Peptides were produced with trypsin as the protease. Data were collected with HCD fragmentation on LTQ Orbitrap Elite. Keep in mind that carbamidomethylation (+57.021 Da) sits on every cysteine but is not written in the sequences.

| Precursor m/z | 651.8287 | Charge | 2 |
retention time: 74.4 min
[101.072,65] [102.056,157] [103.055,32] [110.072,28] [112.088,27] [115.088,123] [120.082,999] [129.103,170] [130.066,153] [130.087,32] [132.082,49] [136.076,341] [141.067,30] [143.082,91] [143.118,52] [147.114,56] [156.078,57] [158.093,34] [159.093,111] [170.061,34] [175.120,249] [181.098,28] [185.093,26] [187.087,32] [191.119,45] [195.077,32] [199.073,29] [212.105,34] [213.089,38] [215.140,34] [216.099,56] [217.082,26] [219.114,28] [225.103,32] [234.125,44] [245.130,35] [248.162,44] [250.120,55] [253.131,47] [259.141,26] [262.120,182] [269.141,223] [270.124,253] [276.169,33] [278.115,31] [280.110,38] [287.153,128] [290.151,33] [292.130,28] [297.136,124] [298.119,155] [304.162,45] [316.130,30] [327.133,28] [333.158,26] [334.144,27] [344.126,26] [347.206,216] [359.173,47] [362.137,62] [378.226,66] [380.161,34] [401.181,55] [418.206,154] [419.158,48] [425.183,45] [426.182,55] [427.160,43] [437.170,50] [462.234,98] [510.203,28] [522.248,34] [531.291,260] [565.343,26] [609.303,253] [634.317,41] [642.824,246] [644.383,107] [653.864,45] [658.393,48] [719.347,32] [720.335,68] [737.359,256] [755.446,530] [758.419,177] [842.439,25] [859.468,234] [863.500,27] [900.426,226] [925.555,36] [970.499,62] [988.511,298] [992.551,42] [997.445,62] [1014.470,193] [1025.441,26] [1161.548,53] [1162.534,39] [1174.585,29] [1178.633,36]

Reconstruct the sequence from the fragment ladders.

Precursor record: m/z 651.8287 | charge 2+ | neutral mass 1301.643 Da.

Start at 19.018 (water plus a proton) and follow the y series from the C-terminus:
y1 175.120: +156.102 = R
y2 304.162: +129.042 = E
y3 418.206: +114.044 = N
y4 531.291: +113.085 = L/I
y5 644.383: +113.092 = L/I
y6 758.419: +114.036 = N
y7 859.468: +101.049 = T
y8 988.511: +129.043 = E
y9 1174.585: +186.074 = W
Gap from the last y ion to MH+: 128.07 = Q

Peptide matched to the spectrum: QWETNIINER, computed mass 1301.636 Da. The ladders do not distinguish L from I.

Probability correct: 99%
Peak annotations: 101.07 a1, 102.06 immonium E, 112.09 immonium R-NH3, 158.09 y1-NH3, 159.09 immonium W, 175.12 y1, 287.15 a2, 297.14 b2-H2O, 298.12 b2-NH3, 304.16 y2, 401.18 y3-NH3, 418.21 y3, 426.18 b3-H2O, 427.16 b3-NH3, 531.29 y4, 642.82 precursor-H2O²⁺, 644.38 y5, 758.42 y6, 842.44 y7-NH3, 859.47 y7, 970.50 y8-H2O, 988.51 y8, 1174.59 y9
Likely also present: AAFNYQFDATR, 2+, precursor 652.31. Ions: 143.08 b2, 276.17 y2, 290.15 b3, 347.21 y3, 462.23 y4, 609.30 y5, 737.36 y6, 900.43 y7, 1014.47 y8